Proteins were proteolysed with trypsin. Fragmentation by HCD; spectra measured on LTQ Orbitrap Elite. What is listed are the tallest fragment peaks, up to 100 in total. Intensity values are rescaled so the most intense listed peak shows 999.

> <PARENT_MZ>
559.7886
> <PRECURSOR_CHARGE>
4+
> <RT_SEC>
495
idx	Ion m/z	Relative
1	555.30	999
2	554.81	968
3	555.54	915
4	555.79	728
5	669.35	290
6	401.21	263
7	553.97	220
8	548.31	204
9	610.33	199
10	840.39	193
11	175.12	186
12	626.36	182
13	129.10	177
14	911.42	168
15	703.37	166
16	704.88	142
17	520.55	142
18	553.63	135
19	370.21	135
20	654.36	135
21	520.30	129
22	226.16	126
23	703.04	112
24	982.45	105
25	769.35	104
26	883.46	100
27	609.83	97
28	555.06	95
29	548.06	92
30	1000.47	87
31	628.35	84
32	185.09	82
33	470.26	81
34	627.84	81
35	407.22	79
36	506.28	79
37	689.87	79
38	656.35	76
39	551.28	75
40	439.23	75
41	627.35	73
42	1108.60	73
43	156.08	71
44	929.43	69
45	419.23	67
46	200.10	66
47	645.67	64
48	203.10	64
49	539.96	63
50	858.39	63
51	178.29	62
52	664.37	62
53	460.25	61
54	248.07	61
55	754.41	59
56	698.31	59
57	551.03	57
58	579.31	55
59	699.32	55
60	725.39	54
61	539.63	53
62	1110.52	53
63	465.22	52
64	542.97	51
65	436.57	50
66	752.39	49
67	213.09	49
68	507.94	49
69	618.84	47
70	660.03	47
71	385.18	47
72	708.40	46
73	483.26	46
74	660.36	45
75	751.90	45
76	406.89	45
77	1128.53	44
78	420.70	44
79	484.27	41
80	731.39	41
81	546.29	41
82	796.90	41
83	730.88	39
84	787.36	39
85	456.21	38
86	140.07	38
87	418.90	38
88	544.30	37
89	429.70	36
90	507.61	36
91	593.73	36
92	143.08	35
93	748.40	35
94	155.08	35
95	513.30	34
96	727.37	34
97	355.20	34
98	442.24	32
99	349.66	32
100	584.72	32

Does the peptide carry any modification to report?
Modifications to report: none.

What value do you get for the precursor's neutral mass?
That works out to 2235.125 Da: (m/z − 1.00728) × 4.

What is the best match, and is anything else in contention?
ETAEREAAAAQPKEQPKPER
Estimated probability: 0.99
Not ruled out: nothing close

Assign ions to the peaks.
175.12 → y1+
401.21 → y3+
626.36 → y5+
754.41 → y6+
883.46 → y7+
442.24 → y7++
506.28 → y8++
1108.60 → y9+
554.81 → y9++
370.21 → y9+++
618.84 → y10++
654.36 → y11++
436.57 → y11+++
689.87 → y12++
460.25 → y12+++
725.39 → y13++
507.61 → y14+++
645.67 → y17+++
669.35 → y18+++
703.04 → y19+++
787.36 → b7+
858.39 → b8+
429.70 → b8++
929.43 → b9+
465.22 → b9++
1000.47 → b10+
1128.53 → b11+
546.29 → y9-NH3++
609.83 → y10-H2O++
610.33 → y10-NH3++
751.90 → y14-H2O++
213.09 → b2-H2O+
698.31 → b6-H2O+
349.66 → b6-H2O++
769.35 → b7-H2O+
385.18 → b7-H2O++
840.39 → b8-H2O+
420.70 → b8-H2O++
911.42 → b9-H2O+
456.21 → b9-H2O++
982.45 → b10-H2O+
1110.52 → b11-H2O+
203.10 → a2+
555.54 → parent-NH3++++
143.08 → int AA
200.10 → int AQ
226.16 → int PK
355.20 → int PKE
483.26 → int QPKE
708.40 → int PKEQPK
507.94 → y14+++ isotope
555.79 → parent-NH3++++ isotope
703.37 → y19+++ isotope

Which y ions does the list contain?
y1, y3, y5, y6, y7, y8, y9, y10, y11, y12, y13, y14, y17, y18 and y19.

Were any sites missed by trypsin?
Cleavage was missed after R5 and K13, for a total of 2.

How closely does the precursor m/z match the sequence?
A theoretical m/z of 559.7884 puts the error at +0.4 ppm.

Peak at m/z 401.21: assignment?
It is y3+ at m/z 401.21: the last 3 residues (PER), charge 1+.